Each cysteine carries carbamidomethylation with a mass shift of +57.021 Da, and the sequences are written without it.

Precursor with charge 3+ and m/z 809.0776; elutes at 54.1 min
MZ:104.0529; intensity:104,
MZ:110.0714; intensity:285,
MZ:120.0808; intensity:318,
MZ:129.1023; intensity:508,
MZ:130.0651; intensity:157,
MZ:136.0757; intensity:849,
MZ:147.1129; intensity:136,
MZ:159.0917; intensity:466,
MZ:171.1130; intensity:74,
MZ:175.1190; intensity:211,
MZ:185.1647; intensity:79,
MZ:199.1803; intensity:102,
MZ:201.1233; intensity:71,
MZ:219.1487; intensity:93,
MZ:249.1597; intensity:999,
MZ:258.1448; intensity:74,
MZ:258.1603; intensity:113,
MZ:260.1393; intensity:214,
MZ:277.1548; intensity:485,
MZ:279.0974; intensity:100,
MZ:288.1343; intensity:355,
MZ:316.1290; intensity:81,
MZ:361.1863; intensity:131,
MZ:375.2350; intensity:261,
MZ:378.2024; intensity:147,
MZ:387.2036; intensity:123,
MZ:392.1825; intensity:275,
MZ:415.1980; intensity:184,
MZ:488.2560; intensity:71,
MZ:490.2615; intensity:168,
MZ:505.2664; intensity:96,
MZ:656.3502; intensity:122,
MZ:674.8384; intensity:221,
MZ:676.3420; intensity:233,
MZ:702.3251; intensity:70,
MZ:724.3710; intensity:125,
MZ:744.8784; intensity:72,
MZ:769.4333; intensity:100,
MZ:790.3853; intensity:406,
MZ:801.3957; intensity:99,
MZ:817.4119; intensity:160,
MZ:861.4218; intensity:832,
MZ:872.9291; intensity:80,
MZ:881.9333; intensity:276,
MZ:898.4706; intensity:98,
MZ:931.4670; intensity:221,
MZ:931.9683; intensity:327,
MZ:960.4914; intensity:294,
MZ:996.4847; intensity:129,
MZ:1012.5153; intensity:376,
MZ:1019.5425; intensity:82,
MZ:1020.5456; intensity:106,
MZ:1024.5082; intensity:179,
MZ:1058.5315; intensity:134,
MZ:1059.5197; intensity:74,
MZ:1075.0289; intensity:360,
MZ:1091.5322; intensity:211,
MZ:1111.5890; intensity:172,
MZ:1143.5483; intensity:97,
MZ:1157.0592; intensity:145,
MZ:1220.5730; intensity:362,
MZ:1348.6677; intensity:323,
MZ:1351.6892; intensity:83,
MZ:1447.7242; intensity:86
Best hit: LYTWVEWVKEMVANWDSLR, 99%
Calculated mass: 2424.1936 Da
Precursor error: +7.1 ppm
Intensity explained: 69%
Bonds covered: 16 of 18
Source protein: Leucine--tRNA ligase, cytoplasmic (LARS1, Q9P2J5)
Position in protein: 767-785
Taxon: Homo sapiens
Neutral mass: 2424.211 Da
Order not fixed by the main ion series: L1-Y2, S17-L18
Annotated peaks:
MZ:104.0529; intensity:104; assignment:immonium M,
MZ:110.0714; intensity:285; assignment:none,
MZ:120.0808; intensity:318; assignment:none,
MZ:129.1023; intensity:508; assignment:none,
MZ:130.0651; intensity:157; assignment:none,
MZ:136.0757; intensity:849; assignment:immonium Y,
MZ:147.1129; intensity:136; assignment:none,
MZ:159.0917; intensity:466; assignment:immonium W,
MZ:171.1130; intensity:74; assignment:internal-VA,
MZ:175.1190; intensity:211; assignment:y1,
MZ:185.1647; intensity:79; assignment:none,
MZ:199.1803; intensity:102; assignment:none,
MZ:201.1233; intensity:71; assignment:internal-SL,
MZ:219.1487; intensity:93; assignment:none,
MZ:249.1597; intensity:999; assignment:a2,
MZ:258.1448; intensity:74; assignment:internal-KE,
MZ:258.1603; intensity:113; assignment:none,
MZ:260.1393; intensity:214; assignment:internal-TW-CO,
MZ:277.1548; intensity:485; assignment:b2,
MZ:279.0974; intensity:100; assignment:none,
MZ:288.1343; intensity:355; assignment:internal-TW,
MZ:316.1290; intensity:81; assignment:internal-EW,
MZ:361.1863; intensity:131; assignment:none,
MZ:375.2350; intensity:261; assignment:y3,
MZ:378.2024; intensity:147; assignment:b3,
MZ:387.2036; intensity:123; assignment:internal-TWV,
MZ:392.1825; intensity:275; assignment:none,
MZ:415.1980; intensity:184; assignment:internal-WVE,
MZ:488.2560; intensity:71; assignment:internal-VKEM,
MZ:490.2615; intensity:168; assignment:y4,
MZ:505.2664; intensity:96; assignment:none,
MZ:656.3502; intensity:122; assignment:none,
MZ:674.8384; intensity:221; assignment:y11^2+,
MZ:676.3420; intensity:233; assignment:y5,
MZ:702.3251; intensity:70; assignment:none,
MZ:724.3710; intensity:125; assignment:y12^2+,
MZ:744.8784; intensity:72; assignment:none,
MZ:769.4333; intensity:100; assignment:none,
MZ:790.3853; intensity:406; assignment:y6,
MZ:801.3957; intensity:99; assignment:none,
MZ:817.4119; intensity:160; assignment:y13^2+,
MZ:861.4218; intensity:832; assignment:y7,
MZ:872.9291; intensity:80; assignment:y14-H2O^2+,
MZ:881.9333; intensity:276; assignment:y14^2+,
MZ:898.4706; intensity:98; assignment:none,
MZ:931.4670; intensity:221; assignment:y15^2+,
MZ:931.9683; intensity:327; assignment:y15^2+ 13C,
MZ:960.4914; intensity:294; assignment:y8,
MZ:996.4847; intensity:129; assignment:none,
MZ:1012.5153; intensity:376; assignment:none,
MZ:1019.5425; intensity:82; assignment:none,
MZ:1020.5456; intensity:106; assignment:none,
MZ:1024.5082; intensity:179; assignment:y16^2+,
MZ:1058.5315; intensity:134; assignment:none,
MZ:1059.5197; intensity:74; assignment:none,
MZ:1075.0289; intensity:360; assignment:y17^2+,
MZ:1091.5322; intensity:211; assignment:y9,
MZ:1111.5890; intensity:172; assignment:none,
MZ:1143.5483; intensity:97; assignment:none,
MZ:1157.0592; intensity:145; assignment:none,
MZ:1220.5730; intensity:362; assignment:y10,
MZ:1348.6677; intensity:323; assignment:y11,
MZ:1351.6892; intensity:83; assignment:none,
MZ:1447.7242; intensity:86; assignment:y12

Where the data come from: The sample was obtained from Homo sapiens. Sample details: clinical group: histologically normal; time: fetal; material: ovary; extract: basic reversed-phase peptide fractionation; method: basic reversed-phase fractionation, LTQ Orbitrap Velos; fraction: 04. The proteins were cleaved with trypsin. The fragmentation method was HCD.